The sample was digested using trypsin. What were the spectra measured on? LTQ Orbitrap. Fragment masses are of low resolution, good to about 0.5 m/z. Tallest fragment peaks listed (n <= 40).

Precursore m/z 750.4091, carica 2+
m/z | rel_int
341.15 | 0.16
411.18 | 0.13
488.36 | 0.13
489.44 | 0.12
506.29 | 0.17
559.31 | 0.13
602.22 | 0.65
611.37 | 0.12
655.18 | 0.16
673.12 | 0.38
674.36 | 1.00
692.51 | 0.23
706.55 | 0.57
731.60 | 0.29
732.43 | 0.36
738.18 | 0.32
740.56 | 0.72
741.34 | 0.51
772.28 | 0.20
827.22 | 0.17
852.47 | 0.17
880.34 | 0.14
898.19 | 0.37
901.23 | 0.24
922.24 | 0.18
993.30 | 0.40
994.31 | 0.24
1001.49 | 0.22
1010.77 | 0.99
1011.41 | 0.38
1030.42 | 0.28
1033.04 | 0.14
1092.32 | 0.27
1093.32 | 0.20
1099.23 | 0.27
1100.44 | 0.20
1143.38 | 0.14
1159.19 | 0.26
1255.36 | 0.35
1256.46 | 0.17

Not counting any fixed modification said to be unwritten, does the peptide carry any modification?
Yes, record a heavy SILAC label on K15.

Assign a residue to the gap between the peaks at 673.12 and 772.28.
The two peaks differ by 99.16; this matches valine (V), residue mass 99.07.

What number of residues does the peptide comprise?
Number of residues: 15.

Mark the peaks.
341.15 is y3 +TSK(+6), 602.22 is y6 +GGF, 673.12 is y7 +A, 772.28 is y8 +V, 901.23 is y9 +E, 1030.42 is y10 +E, 1143.38 is y11 +L, 827.22 is b8, 898.19 is b9 +A, 1159.19 is b12 +GGF, 655.18 is y7-H2O, 880.34 is b9-H2O

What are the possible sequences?
VSGLLEEVAGGFTSK(+6) (prob. 99%)